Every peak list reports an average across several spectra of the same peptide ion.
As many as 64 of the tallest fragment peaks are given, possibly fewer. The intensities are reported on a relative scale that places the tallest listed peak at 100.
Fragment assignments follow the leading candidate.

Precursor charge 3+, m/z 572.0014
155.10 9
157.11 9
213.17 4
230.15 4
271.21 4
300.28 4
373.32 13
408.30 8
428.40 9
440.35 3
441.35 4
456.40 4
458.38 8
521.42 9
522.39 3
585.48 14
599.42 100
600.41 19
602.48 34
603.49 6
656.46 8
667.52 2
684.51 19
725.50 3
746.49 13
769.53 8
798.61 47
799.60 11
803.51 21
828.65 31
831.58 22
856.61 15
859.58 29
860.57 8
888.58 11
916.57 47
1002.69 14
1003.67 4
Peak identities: 373.32 [y3], 602.48 [y5], 798.61 [y7], 428.40 [y8^2], 1002.69 [y9], 599.42 [b5], 300.28 [b5^2], 859.58 [b7], 916.57 [b8], 456.40 [y4-H2O], 585.48 [y5-NH3], 157.11 [a2], 684.51 [y6-NH3 or a6], 600.41 [b5 isotope], 603.49 [y5 isotope], 799.60 [y7 isotope], 860.57 [b7 isotope], 1003.67 [y9 isotope]
ID: IAREEIFGPVQTILK (prob. 90%)
Modifications: none | Chemical formula: C79H132N20O22 | Monoisotopic mass: 1712.9825 Da | Order taken from the database: I1-E5, P9-V10, Q11-T12, I13-K15

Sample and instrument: Origin (species): Zea mays. How were the ions fragmented? By HCD. Fragment masses are of low resolution, good to about 0.5 m/z.